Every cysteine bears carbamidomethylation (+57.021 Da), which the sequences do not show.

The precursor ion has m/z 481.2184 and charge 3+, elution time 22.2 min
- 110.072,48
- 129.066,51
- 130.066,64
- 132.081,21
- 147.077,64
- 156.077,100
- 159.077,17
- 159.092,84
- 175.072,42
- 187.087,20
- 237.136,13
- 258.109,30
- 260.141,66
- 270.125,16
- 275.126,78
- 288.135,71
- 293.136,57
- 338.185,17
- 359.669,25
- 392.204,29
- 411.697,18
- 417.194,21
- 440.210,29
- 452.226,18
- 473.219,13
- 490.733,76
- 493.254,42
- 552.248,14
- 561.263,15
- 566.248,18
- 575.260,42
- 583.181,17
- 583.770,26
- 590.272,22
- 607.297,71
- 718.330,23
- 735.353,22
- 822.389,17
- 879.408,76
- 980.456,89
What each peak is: y1 +H (156.077) | y2 +H (293.136) | y3 +V (392.204) | y4 +T (493.254) | y5 +N (607.297) | y6 +Q (735.353) | y7 +S (822.389) | y7²⁺ (411.697) | y8 +G (879.408) | y8²⁺ (440.210) | y9 +T (980.456) | y9²⁺ (490.733) | y10²⁺ +W (583.770) | b2 +SS (175.072) | y2-H2O (275.126) | y5-NH3 (590.272) | y6-NH3 (718.330) | y6-NH3²⁺ (359.669) | y10-NH3²⁺ (575.260) | b3-H2O (258.109) | a2 (147.077) | int(TG) (159.077) | int(VH) (237.136) | int(TW-CO) (260.141) | int(TW-H2O) (270.125) | int(TW) (288.135) | int(TVH) (338.185) | int(NTVH) (452.226) | Imm-H (110.072) | Imm-W (159.092)
Potential peptides:
#1 SSTWTGSQNTVHH, 99%
Modified residues: none | Theoretical neutral mass: 1440.6382 Da | Precursor error: -3.3 ppm | Explained intensity: 84% | Bonds covered: 11 of 12 | From protein: Zinc finger protein 114 (ZNF114, Q8NC26) | Species: Homo sapiens | Precursor neutral mass: 1440.633 Da

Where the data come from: This one is from Homo sapiens. Spectra were acquired by HCD fragmentation.